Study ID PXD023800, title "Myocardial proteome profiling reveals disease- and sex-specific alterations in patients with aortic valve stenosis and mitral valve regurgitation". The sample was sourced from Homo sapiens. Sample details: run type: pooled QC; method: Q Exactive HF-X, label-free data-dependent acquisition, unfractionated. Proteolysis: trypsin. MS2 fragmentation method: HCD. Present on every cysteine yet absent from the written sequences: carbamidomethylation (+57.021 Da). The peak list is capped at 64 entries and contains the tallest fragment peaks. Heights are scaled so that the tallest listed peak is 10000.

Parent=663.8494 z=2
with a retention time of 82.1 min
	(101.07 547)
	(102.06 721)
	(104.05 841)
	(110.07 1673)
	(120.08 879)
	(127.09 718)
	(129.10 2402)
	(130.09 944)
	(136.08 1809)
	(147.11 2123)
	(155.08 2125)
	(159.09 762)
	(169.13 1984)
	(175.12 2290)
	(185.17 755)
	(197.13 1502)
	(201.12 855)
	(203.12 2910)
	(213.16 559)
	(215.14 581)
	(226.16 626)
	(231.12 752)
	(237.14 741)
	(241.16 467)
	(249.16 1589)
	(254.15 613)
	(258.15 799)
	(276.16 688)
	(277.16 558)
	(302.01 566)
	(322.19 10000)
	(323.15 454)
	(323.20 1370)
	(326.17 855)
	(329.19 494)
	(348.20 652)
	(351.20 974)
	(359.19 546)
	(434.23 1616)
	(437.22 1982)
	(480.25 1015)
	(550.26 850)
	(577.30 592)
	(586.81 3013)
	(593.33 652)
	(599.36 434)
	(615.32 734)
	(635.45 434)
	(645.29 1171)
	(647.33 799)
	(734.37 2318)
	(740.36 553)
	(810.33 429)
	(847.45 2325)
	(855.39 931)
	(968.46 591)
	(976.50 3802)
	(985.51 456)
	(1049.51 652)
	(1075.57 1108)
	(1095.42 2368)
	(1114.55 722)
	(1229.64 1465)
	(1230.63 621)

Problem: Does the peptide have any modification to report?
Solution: The answer is no.

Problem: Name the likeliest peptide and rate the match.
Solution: PGPVEISNVSAEK (99%)

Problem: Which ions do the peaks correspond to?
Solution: 102.06 [imm. E], 127.09 [a2+], 129.10 [y1-H2O+], 130.09 [y1-NH3+], 147.11 [y1+], 155.08 [b2+], 254.15 [internal-GPV], 258.15 [y2-H2O+], 276.16 [y2+], 326.17 [internal-PVE], 351.20 [b4+], 434.23 [y4+], 480.25 [b5+], 586.81 [y11++], 593.33 [b6+], 615.32 [y12++], 734.37 [y7+], 847.45 [y8+], 976.50 [y9+], 1075.57 [y10+], 1229.64 [y12+]

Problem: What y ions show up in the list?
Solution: y1, y2, y4, y7, y8, y9, y10, y11 and y12.

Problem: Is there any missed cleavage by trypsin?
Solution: No, none.

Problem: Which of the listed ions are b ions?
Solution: b2, b4, b5 and b6.